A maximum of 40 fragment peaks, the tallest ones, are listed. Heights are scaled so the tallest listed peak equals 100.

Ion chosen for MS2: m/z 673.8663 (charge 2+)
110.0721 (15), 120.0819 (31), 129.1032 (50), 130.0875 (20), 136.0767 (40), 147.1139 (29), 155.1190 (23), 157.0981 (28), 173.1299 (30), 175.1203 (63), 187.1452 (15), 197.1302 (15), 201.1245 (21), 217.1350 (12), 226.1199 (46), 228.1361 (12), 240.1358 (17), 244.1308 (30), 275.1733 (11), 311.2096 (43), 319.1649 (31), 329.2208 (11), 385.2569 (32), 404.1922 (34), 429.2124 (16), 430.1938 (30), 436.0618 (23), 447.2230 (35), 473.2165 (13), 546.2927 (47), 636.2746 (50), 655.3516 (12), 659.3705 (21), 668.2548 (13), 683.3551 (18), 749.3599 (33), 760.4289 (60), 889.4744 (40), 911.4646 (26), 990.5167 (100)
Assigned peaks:
mz,ion
147.11,y1
319.16,y3
447.22,y4
546.29,y5
659.37,y6
760.43,y7
889.47,y8
990.52,y9
157.10,b2
244.13,b3
130.09,y1-17
429.21,y4-18
430.19,y4-17
226.12,b3-18
129.10,a2
173.13,int(SI-28)
201.12,int(SI)
228.14,int(VQ)
Match: VGSITETLVQGDK
Conf.: high, 99%
Other possibilities: -
Molecular formula: C57H99N15O22
Error: +6.8 ppm
Explained intensity: 54%
From protein: Leucine-rich repeat transmembrane protein FLRT1 (FLRT1, Q9NZU1)
Position in protein: 477-489
Organism: Homo sapiens
Order not fixed by the main ion series: V1-G2, G11-D12

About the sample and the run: Organism: Homo sapiens. The fragments were produced by HCD.